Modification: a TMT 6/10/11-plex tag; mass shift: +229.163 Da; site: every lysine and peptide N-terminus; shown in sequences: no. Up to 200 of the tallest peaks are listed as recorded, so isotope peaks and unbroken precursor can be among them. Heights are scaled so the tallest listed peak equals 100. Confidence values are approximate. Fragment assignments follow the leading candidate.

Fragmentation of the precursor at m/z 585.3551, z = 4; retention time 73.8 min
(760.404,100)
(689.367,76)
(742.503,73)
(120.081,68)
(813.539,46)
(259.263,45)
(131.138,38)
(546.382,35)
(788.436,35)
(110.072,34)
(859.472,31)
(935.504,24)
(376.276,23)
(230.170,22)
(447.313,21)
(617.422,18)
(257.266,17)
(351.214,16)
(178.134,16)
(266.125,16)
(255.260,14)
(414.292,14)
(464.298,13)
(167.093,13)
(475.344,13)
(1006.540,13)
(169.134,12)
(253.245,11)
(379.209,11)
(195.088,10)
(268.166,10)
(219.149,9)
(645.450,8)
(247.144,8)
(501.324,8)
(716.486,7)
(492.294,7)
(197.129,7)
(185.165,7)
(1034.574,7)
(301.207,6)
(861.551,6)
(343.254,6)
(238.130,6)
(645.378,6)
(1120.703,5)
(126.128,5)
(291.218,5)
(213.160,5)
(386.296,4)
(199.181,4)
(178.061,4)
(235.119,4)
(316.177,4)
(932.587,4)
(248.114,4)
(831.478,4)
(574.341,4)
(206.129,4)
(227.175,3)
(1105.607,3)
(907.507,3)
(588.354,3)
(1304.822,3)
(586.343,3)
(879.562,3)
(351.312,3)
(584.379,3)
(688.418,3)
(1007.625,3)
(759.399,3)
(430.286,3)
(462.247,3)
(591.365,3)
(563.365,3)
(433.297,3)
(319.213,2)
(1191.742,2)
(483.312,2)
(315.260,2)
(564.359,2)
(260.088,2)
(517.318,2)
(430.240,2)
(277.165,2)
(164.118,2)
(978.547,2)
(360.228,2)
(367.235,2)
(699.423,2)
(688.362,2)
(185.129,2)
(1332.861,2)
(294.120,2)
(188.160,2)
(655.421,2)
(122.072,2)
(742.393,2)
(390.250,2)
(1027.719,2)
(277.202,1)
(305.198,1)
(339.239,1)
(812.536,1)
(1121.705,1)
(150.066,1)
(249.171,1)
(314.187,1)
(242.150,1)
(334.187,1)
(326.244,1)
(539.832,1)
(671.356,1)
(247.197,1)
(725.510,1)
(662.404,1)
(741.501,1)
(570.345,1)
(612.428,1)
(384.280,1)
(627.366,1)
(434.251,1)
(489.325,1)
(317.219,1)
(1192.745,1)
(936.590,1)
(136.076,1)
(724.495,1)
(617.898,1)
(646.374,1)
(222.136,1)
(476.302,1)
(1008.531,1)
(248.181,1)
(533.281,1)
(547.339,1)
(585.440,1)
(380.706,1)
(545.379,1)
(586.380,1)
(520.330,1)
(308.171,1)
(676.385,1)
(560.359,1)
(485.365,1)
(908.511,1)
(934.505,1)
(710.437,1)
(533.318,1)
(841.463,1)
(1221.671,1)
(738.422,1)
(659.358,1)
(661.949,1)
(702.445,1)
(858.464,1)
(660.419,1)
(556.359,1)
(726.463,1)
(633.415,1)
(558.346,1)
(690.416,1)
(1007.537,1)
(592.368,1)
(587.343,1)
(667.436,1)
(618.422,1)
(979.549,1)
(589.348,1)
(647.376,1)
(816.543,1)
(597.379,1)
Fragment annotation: imm. H 110.07 | imm. F 120.08 | reporter ion 126.13 | reporter ion 131.14 | cleaved tag 230.17 | LAG internal 242.15 | SGD internal 260.09 | AGH internal 266.13 | PVA internal 268.17 | a1 315.26 | VIL internal 326.24 | HPV internal 334.19 | b1 343.25 | y9+++ 360.23 | PVAV internal 367.24 | LAGH internal 379.21 | b2 430.29 | y2 447.31 | a3 489.33 | b3 517.32 | y9++ 539.83 | y3 546.38 | b4 574.34 | y4 617.42 | y4 isotope 618.42 | b5-H2O 671.36 | b5 689.37 | y12++ 702.45 | y5 716.49 | PVAVK internal 724.50 | b6 788.44 | y6 813.54 | a7 907.51 | a7 isotope 908.51 | b7 935.50 | y8 1007.63 | b8 1034.57 | y10 1191.74 | y10 isotope 1192.75 | y11 1304.82
Plausible peptides:
#1 LSSGDVFVILAGHPVAVKA (firm, 99%)
PTMs: only the fixed ones
Mass error: +3.7 ppm
Explained intensity: 43%
Bond coverage: 16 of 18
Protein: Cupin type-1 domain-containing protein (KIW84_055578, A0A9D4WW22)
Protein positions: 359-377
Taxon: Pisum sativum
Precursor neutral mass: 2337.391 Da
Specificity: one end was not made by the enzyme
Order not shown by the fragments: G12-H13, K18-A19

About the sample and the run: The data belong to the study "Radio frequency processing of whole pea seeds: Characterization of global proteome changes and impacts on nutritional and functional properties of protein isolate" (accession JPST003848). The sample comes from Lathyrus oleraceus subsp. oleraceus. Cleaved with trypsin. The instrument used was Q Exactive.